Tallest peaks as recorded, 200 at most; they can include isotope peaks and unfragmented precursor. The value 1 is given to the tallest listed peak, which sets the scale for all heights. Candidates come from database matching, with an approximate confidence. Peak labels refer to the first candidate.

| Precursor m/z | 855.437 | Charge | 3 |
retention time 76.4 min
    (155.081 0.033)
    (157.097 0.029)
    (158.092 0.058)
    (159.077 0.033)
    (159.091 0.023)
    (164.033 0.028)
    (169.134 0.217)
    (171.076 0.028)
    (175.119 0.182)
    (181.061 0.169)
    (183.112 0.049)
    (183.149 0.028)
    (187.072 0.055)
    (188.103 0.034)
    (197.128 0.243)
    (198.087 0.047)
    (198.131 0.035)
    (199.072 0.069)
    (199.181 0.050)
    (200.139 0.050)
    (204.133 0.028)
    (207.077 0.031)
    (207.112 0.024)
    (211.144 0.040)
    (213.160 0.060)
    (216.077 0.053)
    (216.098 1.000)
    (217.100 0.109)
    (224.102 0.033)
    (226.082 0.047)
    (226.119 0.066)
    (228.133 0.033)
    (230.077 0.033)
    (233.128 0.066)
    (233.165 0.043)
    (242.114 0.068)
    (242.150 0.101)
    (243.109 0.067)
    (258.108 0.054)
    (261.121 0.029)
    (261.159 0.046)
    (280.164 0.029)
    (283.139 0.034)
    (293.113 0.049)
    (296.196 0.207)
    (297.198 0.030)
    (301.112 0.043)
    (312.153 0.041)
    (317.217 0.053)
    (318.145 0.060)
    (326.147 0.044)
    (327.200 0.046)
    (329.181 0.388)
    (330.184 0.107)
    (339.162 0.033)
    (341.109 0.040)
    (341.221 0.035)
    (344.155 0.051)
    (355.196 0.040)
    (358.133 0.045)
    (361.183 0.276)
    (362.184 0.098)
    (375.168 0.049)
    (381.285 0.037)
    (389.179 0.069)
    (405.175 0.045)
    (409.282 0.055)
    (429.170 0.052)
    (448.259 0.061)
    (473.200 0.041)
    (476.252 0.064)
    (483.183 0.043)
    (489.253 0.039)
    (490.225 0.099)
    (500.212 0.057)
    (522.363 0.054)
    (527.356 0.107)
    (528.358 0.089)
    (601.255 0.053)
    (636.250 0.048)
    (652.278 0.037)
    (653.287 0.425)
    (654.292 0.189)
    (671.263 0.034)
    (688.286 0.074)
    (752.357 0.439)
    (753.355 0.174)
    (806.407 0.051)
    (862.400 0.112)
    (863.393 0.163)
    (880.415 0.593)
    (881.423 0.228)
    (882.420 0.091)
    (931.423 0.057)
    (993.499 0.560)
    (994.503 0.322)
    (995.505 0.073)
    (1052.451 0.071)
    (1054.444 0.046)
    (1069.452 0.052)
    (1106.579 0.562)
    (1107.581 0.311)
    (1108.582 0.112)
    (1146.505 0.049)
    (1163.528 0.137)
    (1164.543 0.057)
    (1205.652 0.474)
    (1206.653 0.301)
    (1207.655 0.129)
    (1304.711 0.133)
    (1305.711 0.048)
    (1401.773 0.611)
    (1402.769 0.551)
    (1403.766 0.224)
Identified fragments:
ion	m/z
y_1+	175.119
y_3+	361.183
y_4+	490.225
y_5+	653.287
y_6+	752.357
y_7+	880.415
y_8+	993.499
y_9+	1106.579
y_10+	1205.652
y_11+	1304.711
y_12+	1401.773
b_2+	216.098
b_3+	329.181
b_4+	476.252
b_8+	806.407
b_11+	1163.528
y_1-NH3+	158.092
y_3-NH3+	344.155
y_4-NH3+	473.200
y_5-H2O++	318.145
y_7-H2O+	862.400
y_7-NH3+	863.393
b_2-H2O+	198.087
b_2-NH3+	199.072
b_3-NH3+	312.153
b_11-NH3+	1146.505
a_2+	188.103
a_4+	448.259
AD-CO internal	159.077
PV-CO internal	169.134
AD internal	187.072
PV internal	197.128
QV-CO internal	200.139
VL internal	213.160
QP internal	226.119
QV internal	228.133
DN internal	230.077
IF-CO internal	233.165
QI internal	242.150
NQ internal	243.109
AAD internal	258.108
IF internal	261.159
YE internal	293.113
PVV internal	296.196
ADN internal	301.112
IQV internal	341.221
DNQ internal	358.133
PVVL internal	409.282
ADNQ internal	429.170
PVVLI internal	522.363
PV internal isotope	198.131
b_2+ isotope	217.100
PVV internal isotope	297.198
b_3+ isotope	330.184
y_3+ isotope	362.184
y_5+ isotope	654.292
y_6+ isotope	753.355
y_7+ isotope	881.423
y_7+ 2nd isotope	882.420
y_8+ isotope	994.503
y_8+ 2nd isotope	995.505
y_9+ isotope	1107.581
y_9+ 2nd isotope	1108.582
y_10+ isotope	1206.653
y_10+ 2nd isotope	1207.655
y_11+ isotope	1305.711
y_12+ isotope	1402.769
y_12+ 2nd isotope	1403.766
Rank 1: SQIFSTAADNQPVVLIQVYEGER
Confidence: 99%
Mods: none
Molecular formula: C113H178N30O38
Share of listed intensity explained: 84%
Backbone bonds with an ion: 15 of 22
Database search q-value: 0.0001
From protein: Endoplasmic reticulum chaperone BiP (MMYC01_200047, A0A150ASS0)
Protein positions: 457-479
Organism: Madurella mycetomatis
Order not shown by the fragments: S1-Q2, S5-A8, D9-Q11, G21-E22

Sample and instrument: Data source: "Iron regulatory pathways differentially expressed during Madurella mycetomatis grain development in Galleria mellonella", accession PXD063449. organism=Madurella mycetomatis. Sample details: strain: MM55; material: mycelia; treatment: iron limitation; time: 7 days; medium: iron-deplete yeast nitrogen base with glucose and glutamine, pH 6.5; extract: SDS lysate, FASP tryptic digest. Digested with trypsin. Instrument: Q Exactive; fragmentation: HCD.